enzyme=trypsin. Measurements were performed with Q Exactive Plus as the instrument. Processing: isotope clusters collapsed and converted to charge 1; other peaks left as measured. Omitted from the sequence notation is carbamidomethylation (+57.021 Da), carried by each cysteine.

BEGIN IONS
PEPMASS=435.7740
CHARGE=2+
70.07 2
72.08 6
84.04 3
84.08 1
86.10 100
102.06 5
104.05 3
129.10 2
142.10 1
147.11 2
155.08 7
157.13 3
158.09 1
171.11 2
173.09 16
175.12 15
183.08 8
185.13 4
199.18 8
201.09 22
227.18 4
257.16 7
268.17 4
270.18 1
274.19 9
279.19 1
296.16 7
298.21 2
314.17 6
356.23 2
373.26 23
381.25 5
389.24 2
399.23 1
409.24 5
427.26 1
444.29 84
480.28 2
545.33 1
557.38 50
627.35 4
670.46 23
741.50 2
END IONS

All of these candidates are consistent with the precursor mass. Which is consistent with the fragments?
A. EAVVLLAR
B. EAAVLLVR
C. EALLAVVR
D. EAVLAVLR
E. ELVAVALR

C, peptide EALLAVVR. Tally of matched b and y ions: 5 for A, 5 for B, 10 for C, 4 for D and 2 for E.

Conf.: secure
Assigned peaks: 72.08 (Imm-V), 84.04 (Imm-E-H2O), 86.10 (Imm-L/I), 102.06 (a1), 157.13 (internal-AL-CO), 158.09 (y1-NH3), 171.11 (internal-AV), 173.09 (a2), 175.12 (y1), 183.08 (b2-H2O), 185.13 (internal-AL), 199.18 (internal-LL-CO), 201.09 (b2), 227.18 (internal-LL), 257.16 (y2-NH3), 270.18 (internal-AVV), 274.19 (y2), 279.19 (y5++), 296.16 (b3-H2O), 298.21 (internal-ALL), 314.17 (b3), 356.23 (y3-NH3), 373.26 (y3), 409.24 (b4-H2O), 444.29 (y4), 480.28 (b5-H2O), 557.38 (y5), 670.46 (y6), 741.50 (y7)